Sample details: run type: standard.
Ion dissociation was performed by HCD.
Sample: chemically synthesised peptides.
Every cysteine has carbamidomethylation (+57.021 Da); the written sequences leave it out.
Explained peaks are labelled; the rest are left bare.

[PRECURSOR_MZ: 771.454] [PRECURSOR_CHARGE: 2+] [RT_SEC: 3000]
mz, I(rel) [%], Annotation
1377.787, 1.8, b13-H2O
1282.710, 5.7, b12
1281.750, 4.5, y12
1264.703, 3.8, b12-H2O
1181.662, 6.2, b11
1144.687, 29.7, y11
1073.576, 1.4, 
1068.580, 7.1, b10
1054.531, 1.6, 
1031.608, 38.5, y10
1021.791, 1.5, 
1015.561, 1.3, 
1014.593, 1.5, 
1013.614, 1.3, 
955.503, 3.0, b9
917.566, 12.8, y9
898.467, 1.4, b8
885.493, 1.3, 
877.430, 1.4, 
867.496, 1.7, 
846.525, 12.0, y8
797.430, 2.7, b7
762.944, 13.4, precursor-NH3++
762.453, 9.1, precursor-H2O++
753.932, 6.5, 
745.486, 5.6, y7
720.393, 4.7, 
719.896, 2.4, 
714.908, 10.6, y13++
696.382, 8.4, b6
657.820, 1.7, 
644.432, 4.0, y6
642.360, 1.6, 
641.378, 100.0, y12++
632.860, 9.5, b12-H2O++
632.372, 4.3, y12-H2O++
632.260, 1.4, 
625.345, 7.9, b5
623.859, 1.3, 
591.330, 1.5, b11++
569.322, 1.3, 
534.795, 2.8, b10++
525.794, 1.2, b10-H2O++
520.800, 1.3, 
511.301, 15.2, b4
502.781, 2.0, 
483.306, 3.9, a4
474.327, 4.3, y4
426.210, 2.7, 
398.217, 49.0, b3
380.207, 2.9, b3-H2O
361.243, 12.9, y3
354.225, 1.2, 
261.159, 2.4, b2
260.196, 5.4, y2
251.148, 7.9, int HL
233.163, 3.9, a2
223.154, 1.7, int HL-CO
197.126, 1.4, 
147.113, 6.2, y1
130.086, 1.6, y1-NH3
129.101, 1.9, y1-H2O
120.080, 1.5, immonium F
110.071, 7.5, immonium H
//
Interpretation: LFHLNATTGLITIK, 99%
Modified residues: none; Molecular formula: C72H120N18O19; Calculated monoisotopic mass: 1540.8977 Da; Intensity explained: 91%; Bond coverage: 13 of 13; Order taken from the database: none